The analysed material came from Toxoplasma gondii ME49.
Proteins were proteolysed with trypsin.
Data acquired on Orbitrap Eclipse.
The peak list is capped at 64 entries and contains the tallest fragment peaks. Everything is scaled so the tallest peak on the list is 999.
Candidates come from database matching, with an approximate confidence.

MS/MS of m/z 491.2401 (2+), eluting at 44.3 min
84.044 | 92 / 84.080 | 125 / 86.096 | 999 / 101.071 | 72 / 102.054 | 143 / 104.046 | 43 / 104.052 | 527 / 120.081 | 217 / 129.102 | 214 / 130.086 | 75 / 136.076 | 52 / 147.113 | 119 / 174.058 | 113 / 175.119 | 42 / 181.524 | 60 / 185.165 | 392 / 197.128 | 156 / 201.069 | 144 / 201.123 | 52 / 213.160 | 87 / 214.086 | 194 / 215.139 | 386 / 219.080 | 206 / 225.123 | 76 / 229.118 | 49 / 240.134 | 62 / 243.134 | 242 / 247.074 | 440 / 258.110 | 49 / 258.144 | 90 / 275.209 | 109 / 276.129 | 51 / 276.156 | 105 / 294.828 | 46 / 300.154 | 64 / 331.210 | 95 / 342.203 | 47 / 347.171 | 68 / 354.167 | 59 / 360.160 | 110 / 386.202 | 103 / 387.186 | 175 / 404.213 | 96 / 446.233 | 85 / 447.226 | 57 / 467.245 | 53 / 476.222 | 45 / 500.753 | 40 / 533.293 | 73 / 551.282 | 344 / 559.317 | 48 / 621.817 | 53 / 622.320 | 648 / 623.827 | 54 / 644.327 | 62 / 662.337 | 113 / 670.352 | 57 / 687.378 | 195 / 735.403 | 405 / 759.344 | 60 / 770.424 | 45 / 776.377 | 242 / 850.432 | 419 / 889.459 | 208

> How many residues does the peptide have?
It contains 8 residues.

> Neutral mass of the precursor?
The neutral mass is 980.466 Da, from (m/z − 1.00728) × 2.

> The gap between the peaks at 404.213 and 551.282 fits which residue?
The peaks are 147.069 apart, matching phenylalanine (F) with residue mass 147.068.

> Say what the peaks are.
y1 (147.113); y2 (276.156); y3 (404.213); y4 (551.282); y5 (622.320); y6 (735.403); y7 (850.432); b2 (247.074); b3 (360.160); y1-H2O (129.102); y1-NH3 (130.086); y2-H2O (258.144); y3-H2O (386.202); y3-NH3 (387.186); a2 (219.080); int DI-CO (201.123); int DI (229.118); int QE (258.110); int DIA (300.154); int AFQ (347.171); int DIAF (447.226); immonium E-H2O (84.044); immonium K-NH3 (84.080); immonium L/I (86.096); immonium Q (101.071); immonium E (102.054); immonium M (104.052); immonium F (120.081)

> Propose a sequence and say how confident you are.
MDIAFQEK [99%]
Probable co-eluting peptide: VIELELNEEEKK (3+), giving b2 (213.160); y2 (275.209); b3 (342.203); y4 (533.293); y5 (662.337); y6 (776.377); y7 (889.459)